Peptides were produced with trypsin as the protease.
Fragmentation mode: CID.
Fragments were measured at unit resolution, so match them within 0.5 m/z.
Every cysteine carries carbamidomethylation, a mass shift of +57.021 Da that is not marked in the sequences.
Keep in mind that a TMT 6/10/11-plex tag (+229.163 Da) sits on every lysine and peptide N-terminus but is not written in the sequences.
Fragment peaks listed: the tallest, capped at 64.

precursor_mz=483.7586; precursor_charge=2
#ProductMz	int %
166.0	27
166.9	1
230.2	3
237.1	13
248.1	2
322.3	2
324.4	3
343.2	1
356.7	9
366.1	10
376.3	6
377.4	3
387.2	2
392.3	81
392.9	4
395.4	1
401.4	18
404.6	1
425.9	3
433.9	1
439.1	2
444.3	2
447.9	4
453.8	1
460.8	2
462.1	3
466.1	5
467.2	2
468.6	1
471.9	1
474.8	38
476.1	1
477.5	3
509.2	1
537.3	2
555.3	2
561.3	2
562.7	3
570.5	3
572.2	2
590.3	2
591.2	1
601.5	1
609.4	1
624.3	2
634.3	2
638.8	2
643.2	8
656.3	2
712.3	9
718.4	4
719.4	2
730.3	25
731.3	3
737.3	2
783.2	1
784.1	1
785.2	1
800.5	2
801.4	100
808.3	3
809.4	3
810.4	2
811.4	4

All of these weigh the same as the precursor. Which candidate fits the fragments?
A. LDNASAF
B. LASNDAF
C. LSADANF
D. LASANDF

A
Counting the matched b and y ions gives 11 for A, 7 for B, 6 for C and 7 for D.

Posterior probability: 0.99
Peak labels:
y_1	166.0
y_2	237.1
b_4	643.2
b_5	730.3
b_6	801.4
b_3-17	555.3
b_5-18	712.3
precursor-18^2	474.8
b_5 13C	731.3